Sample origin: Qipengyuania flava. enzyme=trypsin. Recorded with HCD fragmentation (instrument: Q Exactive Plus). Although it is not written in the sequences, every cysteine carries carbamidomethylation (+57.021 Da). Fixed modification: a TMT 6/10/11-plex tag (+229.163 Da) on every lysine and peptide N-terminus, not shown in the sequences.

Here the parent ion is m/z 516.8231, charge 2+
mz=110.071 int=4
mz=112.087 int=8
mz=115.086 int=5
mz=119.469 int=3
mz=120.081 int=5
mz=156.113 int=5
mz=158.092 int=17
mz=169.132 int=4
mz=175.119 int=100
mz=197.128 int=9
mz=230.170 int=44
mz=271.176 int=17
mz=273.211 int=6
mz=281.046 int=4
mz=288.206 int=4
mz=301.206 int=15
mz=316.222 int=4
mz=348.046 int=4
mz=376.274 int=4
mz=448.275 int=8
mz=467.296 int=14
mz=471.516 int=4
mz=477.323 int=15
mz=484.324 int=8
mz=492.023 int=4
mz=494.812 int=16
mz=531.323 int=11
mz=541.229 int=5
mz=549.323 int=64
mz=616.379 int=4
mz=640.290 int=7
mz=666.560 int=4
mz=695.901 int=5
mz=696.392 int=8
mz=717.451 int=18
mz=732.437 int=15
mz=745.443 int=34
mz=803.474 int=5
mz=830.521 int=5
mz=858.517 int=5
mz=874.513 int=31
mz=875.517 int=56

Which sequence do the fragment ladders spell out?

Since the precursor at m/z 516.8231 has charge 2+, its neutral mass is 1031.632 Da.

y series | from C-terminus | start H2O + H+ (19.018):
y1 175.119: +156.101 = R
y2 288.206: +113.087 = L/I
y4 484.324: +196.118 = a mass that would fit P + V
y6 732.437: +248.113 = a mass that would fit F + T
MH+ minus the last y ion: 300.20 = A with the terminal +229.16

b ions in order from the N-terminus, measured from a proton (1.007):
b1 301.206: +300.199 = A with the terminal +229.16
b2 448.275: +147.069 = F
b3 549.323: +101.048 = T
b5 745.443: +196.120 = a mass that would fit P + V
b6 858.517: +113.074 = L/I
The last b ion falls 156.11 short of MH+ minus water, which corresponds to R

These steps get as far as AFT{196.120}LR, leaving the gaps open. Read L as L or I.

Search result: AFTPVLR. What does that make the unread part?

- PV: calculated 196.121, observed 196.120
Whole peptide: calculated 1031.633 Da, measured 1031.632.

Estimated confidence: 98%
Ions assigned: [(175.119, "y1"), (288.206, "y2"), (484.324, "y4"), (732.437, "y6"), (301.206, "b1"), (448.275, "b2"), (549.323, "b3"), (745.443, "b5"), (858.517, "b6"), (158.092, "y1-NH3"), (271.176, "y2-NH3"), (467.296, "y4-NH3"), (273.211, "a1"), (717.451, "a5"), (169.132, "int PV-CO"), (197.128, "int PV"), (112.087, "imm. R-NH3"), (120.081, "imm. F"), (230.170, "whole tag")]